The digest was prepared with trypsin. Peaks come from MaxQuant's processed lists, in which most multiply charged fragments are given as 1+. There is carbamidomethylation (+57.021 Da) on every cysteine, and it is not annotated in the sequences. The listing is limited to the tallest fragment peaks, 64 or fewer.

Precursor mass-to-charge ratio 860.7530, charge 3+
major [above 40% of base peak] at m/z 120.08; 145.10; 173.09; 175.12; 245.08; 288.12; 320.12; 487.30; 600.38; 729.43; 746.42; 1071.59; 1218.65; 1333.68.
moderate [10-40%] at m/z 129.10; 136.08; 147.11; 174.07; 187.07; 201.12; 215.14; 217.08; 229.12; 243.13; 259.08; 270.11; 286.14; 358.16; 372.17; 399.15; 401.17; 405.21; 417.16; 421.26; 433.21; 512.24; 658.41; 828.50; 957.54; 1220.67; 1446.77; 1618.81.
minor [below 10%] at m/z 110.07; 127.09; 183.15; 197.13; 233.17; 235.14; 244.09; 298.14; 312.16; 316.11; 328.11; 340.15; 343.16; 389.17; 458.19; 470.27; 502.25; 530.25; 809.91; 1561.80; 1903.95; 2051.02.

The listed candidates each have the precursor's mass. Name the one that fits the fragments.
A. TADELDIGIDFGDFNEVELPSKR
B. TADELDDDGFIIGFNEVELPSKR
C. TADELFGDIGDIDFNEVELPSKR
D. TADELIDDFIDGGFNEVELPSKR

Option C.

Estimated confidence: 99%
Fragment ions:
487.30,y4
1333.68,y11
145.10,a2
175.12,y1
120.08,Imm-F
245.08,internal DE
1218.65,y10
288.12,b3
320.12,internal FGD
173.09,b2
729.43,y6
600.38,y5
1071.59,y9
828.50,y7
358.16,internal DEL
417.16,b4
286.14,internal GDI
201.12,internal DI-CO
957.54,y8
1446.77,y12
229.12,internal DI
1618.81,y14
401.17,internal DIGD
243.13,internal EL
399.15,b4-H2O
215.14,internal EL-CO
187.07,internal AD
433.21,internal LFGD
217.08,internal DE-CO
512.24,b5-H2O
270.11,b3-H2O
1903.95,y17
530.25,b5
502.25,a5
316.11,internal ADE
470.27,y4-NH3
244.09,internal NE
809.91,y14++
235.14,y4-H2O++
389.17,a4
340.15,internal DEL-H2O
2051.02,y18
1561.80,y13
343.16,internal NEV